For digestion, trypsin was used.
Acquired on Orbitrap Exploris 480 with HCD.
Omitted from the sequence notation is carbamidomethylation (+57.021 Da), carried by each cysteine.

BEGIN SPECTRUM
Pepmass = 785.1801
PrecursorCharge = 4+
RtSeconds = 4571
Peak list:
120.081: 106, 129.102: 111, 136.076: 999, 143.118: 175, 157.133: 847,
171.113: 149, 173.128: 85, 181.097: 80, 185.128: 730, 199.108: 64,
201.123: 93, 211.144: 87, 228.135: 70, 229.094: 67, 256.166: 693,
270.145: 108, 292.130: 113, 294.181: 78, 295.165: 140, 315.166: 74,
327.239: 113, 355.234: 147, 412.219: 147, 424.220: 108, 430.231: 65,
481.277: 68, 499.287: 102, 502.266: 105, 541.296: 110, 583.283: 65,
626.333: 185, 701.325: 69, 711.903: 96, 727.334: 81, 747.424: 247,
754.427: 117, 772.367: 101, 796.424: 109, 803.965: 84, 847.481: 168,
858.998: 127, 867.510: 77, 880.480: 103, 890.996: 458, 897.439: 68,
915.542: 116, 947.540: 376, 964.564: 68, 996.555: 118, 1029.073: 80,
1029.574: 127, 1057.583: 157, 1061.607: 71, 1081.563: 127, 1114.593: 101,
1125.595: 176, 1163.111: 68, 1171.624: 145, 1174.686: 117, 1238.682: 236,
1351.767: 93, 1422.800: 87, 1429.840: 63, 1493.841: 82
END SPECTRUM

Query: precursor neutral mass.
Mass (neutral) 3136.691 Da, computed as (m/z − 1.00728) × 4.

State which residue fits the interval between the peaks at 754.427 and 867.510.
The spacing comes out at 113.083. That corresponds to leucine or isoleucine (L/I), residue mass 113.084.

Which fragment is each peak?
136.08 = Y immonium, 157.13 = a2, 185.13 = b2, 256.17 = b3, 891.00 = y16++, 947.54 = y17++, 747.42 = y13++, 1238.68 = y10, 626.33 = y5, 1125.60 = y9, 143.12 = int. AV-CO, 847.48 = y15++, 1057.58 = y19++, 171.11 = int. AV, 355.23 = b4, 412.22 = int. PTVN, 1171.62 = y21++, 859.00 = y16-CH4SO++, 1081.56 = b12, 1029.57 = y18++ isotope, 996.56 = y8, 1174.69 = y10-CH4SO, 754.43 = y6, 915.54 = y17-CH4SO++, 327.24 = a4, 129.10 = y1-H2O, 120.08 = F immonium, 880.48 = y24+++, 499.29 = b6, 711.90 = y12++, 201.12 = int. TV, 1351.77 = y11, 1422.80 = y12, 173.13 = int. TV-CO, 803.97 = y14++, 1493.84 = y13, 1029.07 = y18++, 181.10 = int. PT-H2O, 294.18 = y2, 867.51 = y7, 315.17 = int. TVN, 228.14 = int. AVG, 1163.11 = y21-NH3++, 481.28 = b6-H2O, 229.09 = int. NN, 583.28 = int. PTVNNG, 199.11 = int. PT, 1429.84 = y13-CH4SO

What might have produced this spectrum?
AIAVGSPTVNNGYLSSIAAILEEIKGM(+15.99)KFK
Reliability: 99%
Runners-up: none

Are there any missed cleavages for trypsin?
Uncut after K25 and K28; total 2.

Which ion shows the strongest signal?
m/z 136.076, ion Y immonium, the immonium ion of tyrosine.

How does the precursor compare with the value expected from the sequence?
The m/z calculates to 785.1783, so the error is +2.3 ppm.

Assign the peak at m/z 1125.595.
The ion y9 accounts for m/z 1125.595: the last 9 residues (EEIKGMKFK), charge 1+.